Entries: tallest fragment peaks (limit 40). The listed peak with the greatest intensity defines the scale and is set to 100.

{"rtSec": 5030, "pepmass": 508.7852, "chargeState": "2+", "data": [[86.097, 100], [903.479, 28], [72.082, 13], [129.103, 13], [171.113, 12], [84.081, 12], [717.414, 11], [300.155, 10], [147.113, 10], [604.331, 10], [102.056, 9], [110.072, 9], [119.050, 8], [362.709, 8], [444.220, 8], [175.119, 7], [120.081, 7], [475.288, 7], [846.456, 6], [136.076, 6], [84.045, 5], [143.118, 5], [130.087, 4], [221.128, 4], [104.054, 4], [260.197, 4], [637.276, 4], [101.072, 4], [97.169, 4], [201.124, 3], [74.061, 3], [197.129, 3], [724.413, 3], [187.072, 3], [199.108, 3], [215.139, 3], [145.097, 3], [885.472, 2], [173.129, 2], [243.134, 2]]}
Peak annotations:
147.113 y1
260.197 y2
475.288 y4
604.331 y5
717.414 y6
846.456 y7
903.479 y8
171.113 b2
300.155 b3
129.103 y1-H2O
130.087 y1-NH3
885.472 y8-H2O
143.118 a2
187.072 internal GE
215.139 internal EL-CO
243.134 internal EL
74.061 Imm-T
84.045 Imm-E-H2O
84.081 Imm-K-NH3
86.097 Imm-L/I
102.056 Imm-E
Rank 1: IGELETNIK - 0.99
Error: +0.9 ppm
Explained intensity: 72%
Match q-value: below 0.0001
From protein: Uncharacterized protein, isoform H (Dmel\CG7518, Q9VG05)
Species: Drosophila melanogaster
Measured neutral mass: 1015.556 Da
Residues the ladder does not order: T6-N7

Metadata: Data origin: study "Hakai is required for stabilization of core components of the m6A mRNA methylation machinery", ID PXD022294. The sample derives from Drosophila melanogaster. Sample details: strain: S2R+; material: cells; genotype: control knockdown (lacZ dsRNA). enzyme=trypsin. Fragmentation: HCD; instrument: Q Exactive Plus.